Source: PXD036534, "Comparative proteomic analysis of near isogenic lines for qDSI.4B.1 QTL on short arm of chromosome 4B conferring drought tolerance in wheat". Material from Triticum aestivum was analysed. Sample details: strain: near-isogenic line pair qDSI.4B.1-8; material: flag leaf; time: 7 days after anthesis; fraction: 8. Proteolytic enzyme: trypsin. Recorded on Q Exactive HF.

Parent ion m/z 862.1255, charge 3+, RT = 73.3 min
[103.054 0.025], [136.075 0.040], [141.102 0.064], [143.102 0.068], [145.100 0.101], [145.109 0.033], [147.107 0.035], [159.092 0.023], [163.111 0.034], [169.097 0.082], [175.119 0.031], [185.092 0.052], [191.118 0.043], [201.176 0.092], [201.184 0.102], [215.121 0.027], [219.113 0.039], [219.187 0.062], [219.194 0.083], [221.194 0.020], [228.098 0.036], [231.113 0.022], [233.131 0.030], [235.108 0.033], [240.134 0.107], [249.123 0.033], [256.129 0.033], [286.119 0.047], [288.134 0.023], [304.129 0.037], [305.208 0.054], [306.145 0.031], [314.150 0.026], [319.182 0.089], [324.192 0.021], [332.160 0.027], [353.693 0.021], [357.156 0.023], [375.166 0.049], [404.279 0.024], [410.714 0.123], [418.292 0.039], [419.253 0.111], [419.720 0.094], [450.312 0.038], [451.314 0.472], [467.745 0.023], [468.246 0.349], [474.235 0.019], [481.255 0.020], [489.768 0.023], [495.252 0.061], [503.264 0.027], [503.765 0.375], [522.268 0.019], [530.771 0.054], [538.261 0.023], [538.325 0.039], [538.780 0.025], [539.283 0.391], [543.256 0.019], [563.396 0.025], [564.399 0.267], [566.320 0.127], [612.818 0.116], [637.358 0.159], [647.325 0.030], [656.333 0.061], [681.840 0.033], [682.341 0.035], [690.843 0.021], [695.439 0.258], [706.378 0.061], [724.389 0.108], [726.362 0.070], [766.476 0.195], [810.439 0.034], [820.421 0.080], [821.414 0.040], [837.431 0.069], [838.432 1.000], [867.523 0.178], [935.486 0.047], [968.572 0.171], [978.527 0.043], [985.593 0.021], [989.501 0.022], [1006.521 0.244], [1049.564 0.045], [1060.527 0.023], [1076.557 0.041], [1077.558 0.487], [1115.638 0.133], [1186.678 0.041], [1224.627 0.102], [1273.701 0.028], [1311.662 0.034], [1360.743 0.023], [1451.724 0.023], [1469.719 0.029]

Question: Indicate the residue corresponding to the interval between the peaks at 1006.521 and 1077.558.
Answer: Here the gap is 71.037, a match for alanine (A) with its residue mass of 71.037.

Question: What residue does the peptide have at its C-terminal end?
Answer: K, that is, lysine.

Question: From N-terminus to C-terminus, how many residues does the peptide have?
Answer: A total of 19 residues.

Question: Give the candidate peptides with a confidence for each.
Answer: [iTRAQ8plex]-NFASNPAAFSSAFTTAMIK[iTRAQ8plex] - 99%

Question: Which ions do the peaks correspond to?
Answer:
* 141.102 = PA-CO internal
* 169.097 = PA internal
* 191.118 = FA-CO internal
* 219.113 = FA internal
* 231.113 = FT-H2O internal
* 235.108 = FS internal
* 240.134 = PAA internal
* 249.123 = FT internal
* 286.119 = TAM-H2O internal
* 288.134 = FAS-H2O internal
* 304.129 = TAM internal
* 305.208 = tag ion
* 306.145 = FAS internal
* 419.253 = b1
* 451.314 = y1
* 474.235 = PAAFS internal
* 538.325 = a2
* 564.399 = y2
* 566.320 = b2
* 637.358 = b3
* 695.439 = y3
* 706.378 = b4-H2O
* 724.389 = b4
* 766.476 = y4
* 810.439 = a5
* 820.421 = b5-H2O
* 838.432 = b5
* 867.523 = y5
* 935.486 = b6
* 968.572 = y6
* 978.527 = a7
* 989.501 = b7-NH3
* 1006.521 = b7
* 1049.564 = a8
* 1060.527 = b8-NH3
* 1077.558 = b8
* 1115.638 = y7
* 1186.678 = y8
* 1224.627 = b9
* 1273.701 = y9
* 1311.662 = b10
* 1360.743 = y10
* 1451.724 = b12-H2O
* 1469.719 = b12

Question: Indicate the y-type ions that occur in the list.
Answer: y1, y2, y3, y4, y5, y6, y7, y8, y9 and y10.

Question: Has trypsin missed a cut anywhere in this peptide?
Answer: Zero.